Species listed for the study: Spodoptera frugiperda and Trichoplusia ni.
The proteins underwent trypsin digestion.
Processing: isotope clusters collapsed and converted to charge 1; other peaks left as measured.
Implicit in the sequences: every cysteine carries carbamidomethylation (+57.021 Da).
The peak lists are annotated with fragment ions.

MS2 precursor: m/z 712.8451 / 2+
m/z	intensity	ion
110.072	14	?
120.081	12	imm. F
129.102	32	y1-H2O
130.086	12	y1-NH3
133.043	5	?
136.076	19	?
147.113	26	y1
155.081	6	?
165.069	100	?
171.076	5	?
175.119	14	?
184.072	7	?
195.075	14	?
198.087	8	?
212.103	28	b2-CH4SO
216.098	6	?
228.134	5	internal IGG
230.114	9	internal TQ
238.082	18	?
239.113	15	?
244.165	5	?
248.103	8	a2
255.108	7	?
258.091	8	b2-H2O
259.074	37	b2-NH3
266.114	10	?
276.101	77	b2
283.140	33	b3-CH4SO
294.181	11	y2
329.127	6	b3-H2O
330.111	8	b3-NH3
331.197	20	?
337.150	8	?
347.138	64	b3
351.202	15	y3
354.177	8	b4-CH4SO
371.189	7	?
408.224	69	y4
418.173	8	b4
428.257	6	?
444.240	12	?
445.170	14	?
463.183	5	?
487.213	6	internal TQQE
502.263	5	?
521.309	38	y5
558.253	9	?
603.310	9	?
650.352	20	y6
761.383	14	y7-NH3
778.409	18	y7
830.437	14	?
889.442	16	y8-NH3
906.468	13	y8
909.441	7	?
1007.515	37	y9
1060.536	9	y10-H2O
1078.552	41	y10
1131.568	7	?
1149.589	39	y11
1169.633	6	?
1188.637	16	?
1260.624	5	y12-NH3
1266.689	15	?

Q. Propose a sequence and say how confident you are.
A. M[Oxidation]QAATQQEIGGFK [confident, 99%]

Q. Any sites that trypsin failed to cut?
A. There are none.

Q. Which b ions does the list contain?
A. b2, b3 and b4.